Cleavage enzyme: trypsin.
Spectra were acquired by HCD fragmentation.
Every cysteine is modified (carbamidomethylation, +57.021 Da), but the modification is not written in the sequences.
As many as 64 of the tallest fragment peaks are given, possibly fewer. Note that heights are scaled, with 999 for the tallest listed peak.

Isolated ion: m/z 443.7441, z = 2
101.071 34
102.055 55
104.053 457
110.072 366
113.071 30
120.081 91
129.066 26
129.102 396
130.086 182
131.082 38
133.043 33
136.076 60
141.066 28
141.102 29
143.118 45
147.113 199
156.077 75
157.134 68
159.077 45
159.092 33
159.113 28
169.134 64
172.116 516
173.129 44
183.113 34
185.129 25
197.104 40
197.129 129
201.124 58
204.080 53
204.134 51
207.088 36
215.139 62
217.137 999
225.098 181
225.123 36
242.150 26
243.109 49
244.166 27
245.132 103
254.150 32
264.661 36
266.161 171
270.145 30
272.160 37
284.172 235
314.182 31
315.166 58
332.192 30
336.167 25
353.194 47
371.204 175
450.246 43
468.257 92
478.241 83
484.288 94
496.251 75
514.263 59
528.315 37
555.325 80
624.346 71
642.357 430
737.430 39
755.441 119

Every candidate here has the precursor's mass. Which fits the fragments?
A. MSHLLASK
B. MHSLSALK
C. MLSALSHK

MLSALSHK, candidate C. Ion matches (b and y): 2 for A, 2 for B and 8 for C.

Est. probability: 0.99
What each peak is:
a2: 217.14
immonium M: 104.05
y6: 642.36
y1-18: 129.10
immonium H: 110.07
y2: 284.17
y1: 147.11
y1-17: 130.09
internal SH: 225.10
y3: 371.20
y2-18: 266.16
y7: 755.44
b2: 245.13
y4: 484.29
y5: 555.33
y6-18: 624.35
internal AL-28: 157.13
internal LS: 201.12
y3-18: 353.19
internal SA: 159.08
internal LS-28: 173.13
internal SH-28: 197.10
y7-18: 737.43
internal SA-28: 131.08
internal LSA: 272.16
internal SH-18: 207.09
internal LS-18: 183.11
internal LSA-18: 254.15
internal SA-18: 141.07
internal AL: 185.13